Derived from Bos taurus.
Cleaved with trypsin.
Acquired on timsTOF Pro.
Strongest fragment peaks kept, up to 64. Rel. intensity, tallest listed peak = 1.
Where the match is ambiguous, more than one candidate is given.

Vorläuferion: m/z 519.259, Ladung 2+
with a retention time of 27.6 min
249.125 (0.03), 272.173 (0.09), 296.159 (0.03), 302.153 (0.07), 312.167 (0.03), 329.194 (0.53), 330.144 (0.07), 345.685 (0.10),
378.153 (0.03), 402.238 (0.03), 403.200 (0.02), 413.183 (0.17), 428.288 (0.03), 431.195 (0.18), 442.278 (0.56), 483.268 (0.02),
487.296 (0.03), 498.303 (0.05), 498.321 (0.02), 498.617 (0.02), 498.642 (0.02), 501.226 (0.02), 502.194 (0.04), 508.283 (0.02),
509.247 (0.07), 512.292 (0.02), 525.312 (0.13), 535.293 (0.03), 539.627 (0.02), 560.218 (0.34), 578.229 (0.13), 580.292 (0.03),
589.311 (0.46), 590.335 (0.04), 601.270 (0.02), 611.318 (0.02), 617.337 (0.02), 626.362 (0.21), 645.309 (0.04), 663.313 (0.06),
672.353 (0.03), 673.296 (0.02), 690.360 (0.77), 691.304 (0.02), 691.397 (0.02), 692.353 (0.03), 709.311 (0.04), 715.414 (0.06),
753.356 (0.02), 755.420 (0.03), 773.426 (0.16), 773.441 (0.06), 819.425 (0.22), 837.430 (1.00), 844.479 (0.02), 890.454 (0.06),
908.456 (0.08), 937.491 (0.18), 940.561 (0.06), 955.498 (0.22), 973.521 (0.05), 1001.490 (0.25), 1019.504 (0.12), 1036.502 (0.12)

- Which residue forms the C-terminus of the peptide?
  Residue: arginine (R).

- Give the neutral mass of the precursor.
  The calculation (m/z − 1.00728) × 2 returns 1036.503 Da.

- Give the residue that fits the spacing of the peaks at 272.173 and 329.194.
  The spacing comes out at 57.021. That corresponds to glycine (G), residue mass 57.021.

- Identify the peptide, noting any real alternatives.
  EAFTM(ox)IGPR [high]

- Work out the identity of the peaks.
  249.13: int FT
272.17: y2
312.17: y3-NH3
329.19: y3
330.14: b3-H2O
345.69: y6^2
431.20: b4-H2O
442.28: y4
509.25: int FTM(ox)I
525.31: y5-CH4SO
578.23: b5-H2O
589.31: y5
626.36: y6-CH4SO
672.35: y6-H2O
690.36: y6
691.30: b6-H2O
773.43: y7-CH4SO
819.43: y7-H2O
837.43: y7
890.45: y8-H2O
908.46: y8